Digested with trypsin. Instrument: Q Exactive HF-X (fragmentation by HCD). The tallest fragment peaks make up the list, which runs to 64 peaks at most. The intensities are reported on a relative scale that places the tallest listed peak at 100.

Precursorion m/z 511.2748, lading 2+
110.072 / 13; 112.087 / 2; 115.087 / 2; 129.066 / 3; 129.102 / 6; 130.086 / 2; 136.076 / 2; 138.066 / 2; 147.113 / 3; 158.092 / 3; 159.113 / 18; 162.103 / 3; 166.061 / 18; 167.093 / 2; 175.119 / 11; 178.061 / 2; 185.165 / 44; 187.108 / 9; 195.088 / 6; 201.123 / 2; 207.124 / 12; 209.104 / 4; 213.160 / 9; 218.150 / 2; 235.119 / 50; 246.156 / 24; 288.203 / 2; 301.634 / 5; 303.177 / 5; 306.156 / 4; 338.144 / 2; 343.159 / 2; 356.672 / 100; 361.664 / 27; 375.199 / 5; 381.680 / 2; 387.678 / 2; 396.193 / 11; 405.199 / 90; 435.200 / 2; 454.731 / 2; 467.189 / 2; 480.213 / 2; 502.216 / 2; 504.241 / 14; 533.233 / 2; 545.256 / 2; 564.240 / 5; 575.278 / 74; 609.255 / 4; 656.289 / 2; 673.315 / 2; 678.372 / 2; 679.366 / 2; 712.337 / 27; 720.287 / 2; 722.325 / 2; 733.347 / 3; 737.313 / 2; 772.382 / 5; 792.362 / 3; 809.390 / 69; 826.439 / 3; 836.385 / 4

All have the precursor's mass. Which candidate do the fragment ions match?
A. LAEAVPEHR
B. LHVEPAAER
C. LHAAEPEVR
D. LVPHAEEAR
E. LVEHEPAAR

The answer is D. Matches among the b and y ions: 2 for A, 3 for B, 2 for C, 11 for D and 6 for E.

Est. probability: 99%
Identified fragments: {"175.119": "y(1)+", "246.156": "y(2)+", "375.199": "y(3)+", "504.241": "y(4)+", "575.278": "y(5)+", "712.337": "y(6)+", "356.672": "y(6)++", "809.390": "y(7)+", "405.199": "y(7)++", "454.731": "y(8)++", "213.160": "b(2)+", "158.092": "y(1)-NH3+", "792.362": "y(7)-NH3+", "396.193": "y(7)-H2O++", "185.165": "a(2)+", "207.124": "internal PH-CO", "209.104": "internal HA", "235.119": "internal PH", "306.156": "internal PHA", "338.144": "internal HAE", "435.200": "internal PHAE", "467.189": "internal HAEE", "564.240": "internal PHAEE", "110.072": "imm(H)", "112.087": "imm(R-NH3)"}
Likely co-fragmented peptide: SVVQEM[+15.9949]DAK (2+), giving y(1)+ 147.113, b(2)+ 187.108, y(2)+ 218.150, y(4)+ 480.213, y(5)+ 609.255, y(6)+ 737.313, y(7)+ 836.385